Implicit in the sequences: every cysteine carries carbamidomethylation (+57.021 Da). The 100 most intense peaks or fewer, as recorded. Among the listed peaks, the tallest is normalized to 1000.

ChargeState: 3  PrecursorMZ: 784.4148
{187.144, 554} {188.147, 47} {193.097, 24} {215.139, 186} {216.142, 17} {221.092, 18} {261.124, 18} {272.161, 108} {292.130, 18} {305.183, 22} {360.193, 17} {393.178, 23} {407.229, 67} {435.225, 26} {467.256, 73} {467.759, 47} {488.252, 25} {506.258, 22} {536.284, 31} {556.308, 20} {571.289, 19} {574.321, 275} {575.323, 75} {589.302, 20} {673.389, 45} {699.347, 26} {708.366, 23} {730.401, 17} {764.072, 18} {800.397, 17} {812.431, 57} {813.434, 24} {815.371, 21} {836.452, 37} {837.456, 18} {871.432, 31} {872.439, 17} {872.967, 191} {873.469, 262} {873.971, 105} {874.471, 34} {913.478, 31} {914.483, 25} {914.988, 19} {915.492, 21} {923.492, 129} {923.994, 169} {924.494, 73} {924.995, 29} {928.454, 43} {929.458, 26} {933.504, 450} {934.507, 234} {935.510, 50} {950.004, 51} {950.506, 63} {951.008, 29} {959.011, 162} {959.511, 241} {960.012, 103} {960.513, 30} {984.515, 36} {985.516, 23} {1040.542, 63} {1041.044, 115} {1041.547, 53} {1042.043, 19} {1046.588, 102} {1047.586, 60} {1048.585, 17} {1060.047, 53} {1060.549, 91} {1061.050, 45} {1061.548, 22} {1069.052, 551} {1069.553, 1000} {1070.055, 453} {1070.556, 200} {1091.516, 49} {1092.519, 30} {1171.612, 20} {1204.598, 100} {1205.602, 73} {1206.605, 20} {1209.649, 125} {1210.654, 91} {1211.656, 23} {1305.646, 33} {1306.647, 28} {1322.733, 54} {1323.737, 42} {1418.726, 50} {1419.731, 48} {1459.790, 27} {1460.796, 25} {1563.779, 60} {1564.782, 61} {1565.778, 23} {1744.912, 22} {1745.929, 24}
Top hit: TLGYATPSTHLYLPYVPTAGTK
Match confidence: confident, 99%
Elemental formula: C110H167N25O32 | Calculated mass: 2350.2209 Da | Protein match: IgGFc-binding protein N-terminal domain-containing protein (FEAC_00790, A0A0D8FYY6) | Cleavage: one end was not made by the enzyme
Explained peaks: 305.183 -> y3 +GTK, 574.321 -> y6 +PTA, 673.389 -> y7 +V, 836.452 -> y8 +Y, 933.504 -> y9 +P, 467.256 -> y9^2, 1046.588 -> y10 +L, 1209.649 -> y11 +Y, 1322.733 -> y12 +L, 1459.790 -> y13 +H, 730.401 -> y13^2, 872.967 -> y16^2 +PST, 923.492 -> y17^2 +T, 959.011 -> y18^2 +A, 1040.542 -> y19^2 +Y, 1069.052 -> y20^2 +G, 215.139 -> b2 +TL, 272.161 -> b3 +G, 435.225 -> b4 +Y, 506.258 -> b5 +A, 1305.646 -> b12, 1418.726 -> b13 +L, 556.308 -> y6-H2O, 950.004 -> y18-H2O^2, 1060.047 -> y20-H2O^2, 1060.549 -> y20-NH3^2, 488.252 -> b5-H2O, 589.302 -> b6-H2O, 187.144 -> a2, 407.229 -> a4, 193.097 -> int. GY-CO, 221.092 -> int. GY, 261.124 -> int. PY, 292.130 -> int. GYA, 360.193 -> int. PYV, 393.178 -> int. GYAT, 536.284 -> int. PSTHL, 699.347 -> int. PSTHLY, 188.147 -> a2 iso1, 216.142 -> b2 iso1, 467.759 -> y9^2 iso1, 575.323 -> y6 iso1, 837.456 -> y8 iso1, 873.469 -> y16^2 iso1, 873.971 -> y16^2 iso2, 874.471 -> y16^2 iso3, 923.994 -> y17^2 iso1, 924.494 -> y17^2 iso2, 924.995 -> y17^2 iso3, 934.507 -> y9 iso1, 935.510 -> y9 iso2, 950.506 -> y18-H2O^2 iso1, 951.008 -> y18-H2O^2 iso2, 959.511 -> y18^2 iso1, 960.012 -> y18^2 iso2, 960.513 -> y18^2 iso3, 1041.044 -> y19^2 iso1, 1041.547 -> y19^2 iso2, 1042.043 -> y19^2 iso3, 1047.586 -> y10 iso1, 1048.585 -> y10 iso2, 1061.050 -> y20-NH3^2 iso1, 1061.548 -> y20-NH3^2 iso2, 1069.553 -> y20^2 iso1, 1070.055 -> y20^2 iso2, 1070.556 -> y20^2 iso3, 1210.654 -> y11 iso1, 1211.656 -> y11 iso2, 1306.647 -> b12 iso1, 1323.737 -> y12 iso1, 1419.731 -> b13 iso1, 1460.796 -> y13 iso1

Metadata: Sampled organism(s): Ferrimicrobium acidiphilum DSM 19497. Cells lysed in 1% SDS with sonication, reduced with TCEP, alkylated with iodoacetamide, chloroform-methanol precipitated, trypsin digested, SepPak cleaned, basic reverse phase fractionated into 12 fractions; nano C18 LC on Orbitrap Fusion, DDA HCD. Recorded for this sample: strain: DSM 19497; material: cells. Digestion: trypsin. Mass spectrometer: Orbitrap Fusion. Fragmentation method: HCD.